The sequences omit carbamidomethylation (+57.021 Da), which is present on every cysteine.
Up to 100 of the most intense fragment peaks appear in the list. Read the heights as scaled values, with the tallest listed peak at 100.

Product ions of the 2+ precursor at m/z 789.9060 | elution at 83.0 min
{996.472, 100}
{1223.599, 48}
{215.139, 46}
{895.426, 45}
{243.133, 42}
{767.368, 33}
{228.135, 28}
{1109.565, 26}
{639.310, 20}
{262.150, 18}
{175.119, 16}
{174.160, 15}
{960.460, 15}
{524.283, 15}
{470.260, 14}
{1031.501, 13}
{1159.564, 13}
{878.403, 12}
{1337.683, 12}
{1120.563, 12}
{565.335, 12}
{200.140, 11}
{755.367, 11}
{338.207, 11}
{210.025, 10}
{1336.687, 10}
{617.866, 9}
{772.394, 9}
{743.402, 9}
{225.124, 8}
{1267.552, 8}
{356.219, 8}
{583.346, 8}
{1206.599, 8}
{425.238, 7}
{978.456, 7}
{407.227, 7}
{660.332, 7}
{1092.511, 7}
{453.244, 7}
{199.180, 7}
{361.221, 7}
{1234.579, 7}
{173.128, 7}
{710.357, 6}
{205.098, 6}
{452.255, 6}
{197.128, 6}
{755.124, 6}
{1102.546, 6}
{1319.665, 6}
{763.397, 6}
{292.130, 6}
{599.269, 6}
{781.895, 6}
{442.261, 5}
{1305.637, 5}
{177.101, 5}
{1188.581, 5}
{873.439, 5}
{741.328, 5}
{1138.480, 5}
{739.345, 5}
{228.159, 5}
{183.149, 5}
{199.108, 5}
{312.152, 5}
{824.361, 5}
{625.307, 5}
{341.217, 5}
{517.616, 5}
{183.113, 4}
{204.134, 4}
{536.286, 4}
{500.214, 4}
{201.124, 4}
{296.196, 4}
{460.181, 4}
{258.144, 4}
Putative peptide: ELLNLTQQDYVSR
Reliability: very high, 99%
Mods: none | Formula: C68H111N19O24 | Theoretical neutral mass: 1577.8049 Da | Matched intensity: 63% | Cleavages seen: 11 of 12 | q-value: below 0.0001 | Measured neutral mass: 1577.797 Da | Residues the ladder does not order: E1-L2
Interpreted peaks: 175.119 y1; 200.140 internal LN-CO; 215.139 a2; 225.124 b2-H2O; 228.135 internal LN; 243.133 b2; 262.150 y2; 338.207 b3-H2O; 341.217 internal LLN; 356.219 b3; 361.221 y3; 452.255 b4-H2O; 470.260 b4; 524.283 y4; 565.335 b5-H2O; 583.346 b5; 639.310 y5; 660.332 y11-NH3++; 767.368 y6; 878.403 y7-NH3; 895.426 y7; 978.456 y8-H2O; 996.472 y8; 1109.565 y9; 1223.599 y10; 1319.665 y11-NH3; 1336.687 y11; 1337.683 y11 iso1

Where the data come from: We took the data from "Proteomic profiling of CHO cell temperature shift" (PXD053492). The material is from Cricetulus griseus. Conditions of this sample: strain: CHO-K1 (monoclonal antibody producing); material: cells; medium: SFM-II; treatment: temperature shift to 31 °C. Protease for the digest: trypsin. Spectra were recorded on Orbitrap Eclipse using HCD fragmentation.